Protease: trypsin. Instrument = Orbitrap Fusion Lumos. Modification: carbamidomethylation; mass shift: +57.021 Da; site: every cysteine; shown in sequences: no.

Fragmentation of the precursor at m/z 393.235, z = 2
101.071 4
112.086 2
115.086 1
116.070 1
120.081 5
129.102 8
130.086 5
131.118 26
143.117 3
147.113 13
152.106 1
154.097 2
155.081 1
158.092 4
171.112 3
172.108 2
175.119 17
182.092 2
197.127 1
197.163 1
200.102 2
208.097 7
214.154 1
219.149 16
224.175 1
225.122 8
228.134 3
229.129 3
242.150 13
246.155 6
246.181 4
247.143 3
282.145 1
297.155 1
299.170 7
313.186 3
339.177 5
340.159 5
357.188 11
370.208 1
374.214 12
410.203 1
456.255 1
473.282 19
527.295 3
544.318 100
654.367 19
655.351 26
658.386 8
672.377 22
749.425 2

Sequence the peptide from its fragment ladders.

Neutral mass 784.455 Da (precursor m/z 393.235, 2+).

In the y series, reading runs from the C-terminus and begins at water plus a proton (19.018):
y1 175.119: +156.101 = R
y2 246.155: +71.036 = A
y3 374.214: +128.059 = Q
y4 473.282: +99.068 = V
y5 544.318: +71.036 = A
y6 672.377: +128.059 = Q
From: last y ion; to: whole peptide (MH+); difference: 113.09 = L/I

Series: b; read from: N-terminus; start: a proton (1.007):
b2 242.150: +241.143 = possibly L/I + Q (order not shown)
b3 313.186: +71.036 = A

Peptide matched to the spectrum: LQAVQAR, computed mass 784.456 Da. The ladders do not distinguish L from I.

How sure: near certain, 99%
Interpreted peaks: 101.071 [Imm-Q]; 112.086 [Imm-R-NH3]; 143.117 [internal-AV-CO]; 158.092 [y1-NH3]; 171.112 [internal-AV]; 172.108 [internal-QA-CO]; 175.119 [y1]; 200.102 [internal-QA]; 214.154 [a2]; 225.122 [b2-NH3]; 228.134 [internal-VQ]; 229.129 [y2-NH3]; 242.150 [b2]; 246.155 [y2]; 299.170 [internal-QAV]; 313.186 [b3]; 357.188 [y3-NH3]; 370.208 [internal-AVQA]; 374.214 [y3]; 456.255 [y4-NH3]; 473.282 [y4]; 527.295 [y5-NH3]; 544.318 [y5]; 655.351 [y6-NH3]; 672.377 [y6]